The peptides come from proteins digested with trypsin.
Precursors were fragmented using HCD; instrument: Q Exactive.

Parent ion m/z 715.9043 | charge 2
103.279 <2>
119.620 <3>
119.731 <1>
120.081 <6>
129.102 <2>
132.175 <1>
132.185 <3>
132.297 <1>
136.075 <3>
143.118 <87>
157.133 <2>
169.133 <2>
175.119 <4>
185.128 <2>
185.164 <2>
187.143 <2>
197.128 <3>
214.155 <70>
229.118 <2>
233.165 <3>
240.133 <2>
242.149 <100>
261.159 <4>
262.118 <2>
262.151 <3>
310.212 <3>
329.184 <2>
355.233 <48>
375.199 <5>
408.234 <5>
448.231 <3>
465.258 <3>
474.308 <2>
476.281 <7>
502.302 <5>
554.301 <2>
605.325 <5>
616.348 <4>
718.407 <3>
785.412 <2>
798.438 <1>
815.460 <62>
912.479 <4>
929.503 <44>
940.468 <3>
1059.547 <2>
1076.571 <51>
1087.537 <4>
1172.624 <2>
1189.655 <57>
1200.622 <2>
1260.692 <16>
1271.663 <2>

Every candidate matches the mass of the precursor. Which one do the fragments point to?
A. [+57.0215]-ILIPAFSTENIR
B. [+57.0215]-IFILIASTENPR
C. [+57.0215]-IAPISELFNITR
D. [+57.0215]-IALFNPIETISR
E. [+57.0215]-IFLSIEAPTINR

Which one? D, [+57.0215]-IALFNPIETISR. Matched fragment ions of the b and y series: 2 for A, 2 for B, 4 for C, 16 for D and 2 for E.

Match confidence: 0.85
Peaks accounted for: 242.149 b2 | 143.118 a1 | 214.155 a2 | 815.460 y7 | 1189.655 y10 | 1076.571 y9 | 355.233 b3 | 929.503 y8 | 1260.692 y11 | 476.281 y4 | 120.081 Imm-F | 605.325 y5 | 502.302 b4 | 408.234 y7(2+) | 375.199 internal-LFN | 175.119 y1 | 261.159 internal-LF | 912.479 y8-NH3 | 616.348 b5 | 233.165 internal-LF-CO | 262.151 y2 | 718.407 y6 | 465.258 y8(2+) | 157.133 internal-AL-CO | 262.118 internal-FN | 185.128 internal-AL | 1172.624 y10-NH3 | 474.308 a4 | 1059.547 y9-NH3 | 798.438 y7-NH3